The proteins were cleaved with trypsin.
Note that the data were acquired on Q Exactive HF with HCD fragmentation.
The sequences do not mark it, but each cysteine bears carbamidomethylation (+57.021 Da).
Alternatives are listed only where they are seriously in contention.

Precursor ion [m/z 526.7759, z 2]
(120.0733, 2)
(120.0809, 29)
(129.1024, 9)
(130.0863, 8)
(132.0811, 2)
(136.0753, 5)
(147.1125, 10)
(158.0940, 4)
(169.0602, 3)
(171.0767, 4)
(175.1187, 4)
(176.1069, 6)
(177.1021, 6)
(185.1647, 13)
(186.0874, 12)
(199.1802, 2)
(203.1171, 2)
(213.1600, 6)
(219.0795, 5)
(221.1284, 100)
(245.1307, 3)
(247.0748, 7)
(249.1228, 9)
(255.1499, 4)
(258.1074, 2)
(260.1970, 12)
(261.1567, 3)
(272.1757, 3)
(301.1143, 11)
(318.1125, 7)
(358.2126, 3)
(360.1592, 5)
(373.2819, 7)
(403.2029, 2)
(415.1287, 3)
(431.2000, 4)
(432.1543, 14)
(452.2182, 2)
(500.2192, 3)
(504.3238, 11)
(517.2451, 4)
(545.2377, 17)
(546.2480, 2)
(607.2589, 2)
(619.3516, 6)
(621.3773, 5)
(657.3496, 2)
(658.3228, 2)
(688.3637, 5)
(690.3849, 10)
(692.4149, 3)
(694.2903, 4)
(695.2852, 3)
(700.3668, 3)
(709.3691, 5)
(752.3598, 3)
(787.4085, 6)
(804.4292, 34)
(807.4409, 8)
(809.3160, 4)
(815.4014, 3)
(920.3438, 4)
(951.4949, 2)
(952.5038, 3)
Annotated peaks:
mz,ion
120.0809,Imm-F
129.1024,y1-H2O
130.0863,y1-NH3
147.1125,y1
158.0940,int(NA-CO)
186.0874,int(NA)
219.0795,int(DM-CO)
221.1284,a2
245.1307,int(ML)
247.0748,int(DM)
249.1228,b2
260.1970,y2
301.1143,int(NAD)
318.1125,int(ADM)
360.1592,int(DML)
373.2819,y3
432.1543,int(NADM)
504.3238,y4
619.3516,y5
690.3849,y6
787.4085,y7-NH3
804.4292,y7
951.4949,y8
952.5038,y8 13C
Assignment: TFNADMLIK
Probability correct: 99%
Not ruled out: none found
Molecular formula: C47H77N11O14S
Explained intensity: 66%
Cleavages seen: 8 of 8
Order not fixed by the main ion series: none